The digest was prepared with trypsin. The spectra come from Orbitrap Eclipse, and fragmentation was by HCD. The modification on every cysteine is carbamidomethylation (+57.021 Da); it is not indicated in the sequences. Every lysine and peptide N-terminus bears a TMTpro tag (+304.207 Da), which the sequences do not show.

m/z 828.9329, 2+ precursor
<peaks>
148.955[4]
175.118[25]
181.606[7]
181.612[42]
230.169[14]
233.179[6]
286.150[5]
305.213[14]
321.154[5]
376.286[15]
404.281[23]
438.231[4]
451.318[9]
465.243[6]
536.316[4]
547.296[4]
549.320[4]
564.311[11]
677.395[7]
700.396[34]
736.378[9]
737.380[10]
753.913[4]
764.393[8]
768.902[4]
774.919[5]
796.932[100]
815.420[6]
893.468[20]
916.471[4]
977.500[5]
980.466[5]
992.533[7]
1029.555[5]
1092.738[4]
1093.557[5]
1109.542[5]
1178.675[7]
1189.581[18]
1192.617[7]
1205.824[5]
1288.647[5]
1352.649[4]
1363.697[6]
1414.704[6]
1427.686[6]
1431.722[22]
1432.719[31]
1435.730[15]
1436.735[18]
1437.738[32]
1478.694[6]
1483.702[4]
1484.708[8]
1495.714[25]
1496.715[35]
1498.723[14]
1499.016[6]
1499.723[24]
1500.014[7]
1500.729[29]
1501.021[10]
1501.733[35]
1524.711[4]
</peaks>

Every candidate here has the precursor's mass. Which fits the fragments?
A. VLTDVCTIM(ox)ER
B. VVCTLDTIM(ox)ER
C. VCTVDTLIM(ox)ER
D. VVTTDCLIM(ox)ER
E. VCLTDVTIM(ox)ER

VCLTDVTIM(ox)ER, option E. Matched ions (b and y): 3 for A, 3 for B, 4 for C, 2 for D and 9 for E.

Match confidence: confident, 99%
Assigned peaks: 175.118 [y1] | 286.150 [y2-H2O] | 305.213 [intact tag] | 376.286 [a1] | 404.281 [b1] | 536.316 [a2] | 564.311 [b2] | 677.395 [b3] | 700.396 [y6-CH4SO] | 764.393 [y6] | 796.932 [prec-CH4SO(2+)] | 815.420 [y7-CH4SO] | 893.468 [b5] | 916.471 [y8-CH4SO] | 980.466 [y8] | 992.533 [b6] | 1029.555 [y9-CH4SO] | 1093.557 [y9] | 1189.581 [y10-CH4SO]